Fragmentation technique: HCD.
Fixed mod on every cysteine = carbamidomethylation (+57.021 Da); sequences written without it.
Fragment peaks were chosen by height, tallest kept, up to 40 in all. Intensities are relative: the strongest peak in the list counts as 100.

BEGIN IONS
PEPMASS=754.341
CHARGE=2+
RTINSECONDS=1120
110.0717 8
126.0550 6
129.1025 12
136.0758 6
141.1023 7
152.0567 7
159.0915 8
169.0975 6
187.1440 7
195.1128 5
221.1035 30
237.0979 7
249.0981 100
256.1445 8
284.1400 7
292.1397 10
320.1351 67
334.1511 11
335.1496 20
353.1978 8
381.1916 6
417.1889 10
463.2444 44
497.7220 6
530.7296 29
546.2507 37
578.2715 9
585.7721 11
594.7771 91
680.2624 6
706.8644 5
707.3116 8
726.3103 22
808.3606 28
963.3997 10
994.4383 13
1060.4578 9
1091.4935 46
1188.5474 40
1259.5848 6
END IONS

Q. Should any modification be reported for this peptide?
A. Yep: cyclisation to pyroglutamate on the N-terminus.

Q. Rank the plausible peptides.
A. [Gln->pyro-Glu]-QHAPPWTEDCRK, probability 99%

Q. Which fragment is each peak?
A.
H immonium 110.0717
y1-H2O 129.1025
internal AP-CO 141.1023
W immonium 159.0915
internal AP 169.0975
internal PP 195.1128
a2 221.1035
b2 249.0981
internal PW-CO 256.1445
internal PW 284.1400
a3 292.1397
b3 320.1351
internal PPW 381.1916
b4 417.1889
y3 463.2444
y7^2+ 497.7220
y8^2+ 546.2507
y4 578.2715
y9-H2O^2+ 585.7721
y9^2+ 594.7771
y5 707.3116
internal PPWTED 726.3103
y6 808.3606
y7 994.4383
y8 1091.4935
y9 1188.5474
y10 1259.5848

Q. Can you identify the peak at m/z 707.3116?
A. The peak at m/z 707.3116 comes from y5, that is, the last 5 residues (EDCRK), charge 1+.

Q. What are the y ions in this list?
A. y3, y4, y5, y6, y7, y8, y9 and y10.

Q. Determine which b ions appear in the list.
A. b2, b3 and b4.

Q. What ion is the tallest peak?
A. The ion observed at m/z 249.0981 is b2. It represents the first 2 residues (QH), charge 1+.